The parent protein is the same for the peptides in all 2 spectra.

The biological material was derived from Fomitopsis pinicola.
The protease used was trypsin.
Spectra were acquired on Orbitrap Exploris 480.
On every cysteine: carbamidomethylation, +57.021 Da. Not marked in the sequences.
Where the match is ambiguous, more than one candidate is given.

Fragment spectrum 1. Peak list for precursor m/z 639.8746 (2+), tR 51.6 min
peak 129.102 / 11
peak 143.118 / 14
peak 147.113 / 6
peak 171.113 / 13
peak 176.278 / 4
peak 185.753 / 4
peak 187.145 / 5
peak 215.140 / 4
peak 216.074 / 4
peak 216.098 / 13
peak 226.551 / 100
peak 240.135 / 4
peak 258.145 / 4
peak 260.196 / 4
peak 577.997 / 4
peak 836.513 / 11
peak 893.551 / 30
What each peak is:
mz,ion
147.113,y1
260.196,y2
836.513,y8
893.551,y9
171.113,b2
258.145,b3
129.102,y1-H2O
240.135,b3-H2O
143.118,a2
Call: GLSQGPTPPALLK (prob. 0.99)

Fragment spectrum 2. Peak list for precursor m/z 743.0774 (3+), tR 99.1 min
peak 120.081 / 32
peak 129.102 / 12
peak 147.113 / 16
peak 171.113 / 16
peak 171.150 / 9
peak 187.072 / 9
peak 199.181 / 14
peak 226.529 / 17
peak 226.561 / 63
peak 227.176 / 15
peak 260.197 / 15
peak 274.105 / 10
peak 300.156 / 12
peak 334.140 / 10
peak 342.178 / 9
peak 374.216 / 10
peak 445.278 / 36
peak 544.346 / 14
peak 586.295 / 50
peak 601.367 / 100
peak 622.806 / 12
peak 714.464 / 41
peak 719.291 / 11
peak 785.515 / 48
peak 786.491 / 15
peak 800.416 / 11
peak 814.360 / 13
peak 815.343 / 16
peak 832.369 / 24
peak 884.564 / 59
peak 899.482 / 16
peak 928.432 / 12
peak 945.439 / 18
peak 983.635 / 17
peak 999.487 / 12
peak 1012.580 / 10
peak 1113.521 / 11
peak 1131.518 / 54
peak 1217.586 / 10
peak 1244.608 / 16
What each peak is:
mz,ion
147.113,y1
260.197,y2
445.278,y4
544.346,y5
601.367,y6
714.464,y7
884.564,y9
983.635,y10
274.105,b3
719.291,b7
832.369,b8
945.439,b9
1131.518,b11
1244.608,b12
129.102,y1-H2O
814.360,b8-H2O
815.343,b8-NH3
928.432,b9-NH3
1113.521,b11-H2O
171.113,internal VA
187.072,internal GE
199.181,internal LI-CO
227.176,internal LI
300.156,internal IAD
342.178,internal GVGQ
Call: SGETENTLIADLVVALGVGQIK (prob. 0.99)

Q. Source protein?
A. phosphopyruvate hydratase (FOMPIDRAFT_1026101, S8F7G9, Fomitopsis schrenkii).

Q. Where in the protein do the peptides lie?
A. SGETENTLIADLVVALGVGQIK (375-396), GLSQGPTPPALLK (429-441).

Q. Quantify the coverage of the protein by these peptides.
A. The peptides cover 35 of the 442 residues, i.e. 8%.